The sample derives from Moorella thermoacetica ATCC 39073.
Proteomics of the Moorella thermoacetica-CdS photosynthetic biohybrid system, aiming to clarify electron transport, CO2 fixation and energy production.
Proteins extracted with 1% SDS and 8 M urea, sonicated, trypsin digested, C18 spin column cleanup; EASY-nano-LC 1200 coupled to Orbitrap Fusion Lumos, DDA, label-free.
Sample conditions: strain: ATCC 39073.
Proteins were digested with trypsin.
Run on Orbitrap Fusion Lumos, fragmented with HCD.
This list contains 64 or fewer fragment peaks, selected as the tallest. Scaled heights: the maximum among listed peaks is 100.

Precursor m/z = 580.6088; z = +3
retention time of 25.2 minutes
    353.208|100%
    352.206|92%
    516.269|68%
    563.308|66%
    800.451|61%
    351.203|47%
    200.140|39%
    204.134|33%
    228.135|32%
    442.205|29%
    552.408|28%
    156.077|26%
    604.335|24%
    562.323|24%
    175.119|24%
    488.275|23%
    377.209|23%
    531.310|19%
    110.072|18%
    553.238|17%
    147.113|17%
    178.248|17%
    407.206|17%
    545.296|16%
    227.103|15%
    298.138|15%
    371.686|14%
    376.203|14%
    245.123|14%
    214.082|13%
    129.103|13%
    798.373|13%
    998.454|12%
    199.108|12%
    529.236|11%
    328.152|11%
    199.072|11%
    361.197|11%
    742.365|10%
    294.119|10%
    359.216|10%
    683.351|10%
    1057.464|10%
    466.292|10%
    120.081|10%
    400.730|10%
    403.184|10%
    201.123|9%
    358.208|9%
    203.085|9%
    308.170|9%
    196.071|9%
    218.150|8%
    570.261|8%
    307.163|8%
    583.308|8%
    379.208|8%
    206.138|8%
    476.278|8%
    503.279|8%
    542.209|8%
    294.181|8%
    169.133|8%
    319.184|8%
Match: HAHGLPEAEDLQSQAH
Assignment confidence: 99%
Elemental formula: C73H110N24O26 | Monoisotopic mass: 1738.8023 Da | Precursor error: +1.3 ppm | Share of listed intensity explained: 28% | Cleavages seen: 10 of 15 | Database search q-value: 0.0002 | Observed mass: 1738.805 Da | Cleavage: one end was not made by the enzyme | Stretches of unproven order: H1-G4, S13-A15
Fragment annotation:
110.072	H immonium
156.077	y1
298.138	PEA internal
307.163	b6(2+)
308.170	HGL internal
328.152	b3-18
371.686	b7(2+)
379.208	AHGL internal
403.184	b4
407.206	b8(2+)
442.205	y4
488.275	a5
516.269	b5
529.236	b10(2+)
542.209	PEAED internal
553.238	y5-17
570.261	y5
683.351	y6
742.365	b7
798.373	y7
998.454	y9
1057.464	b10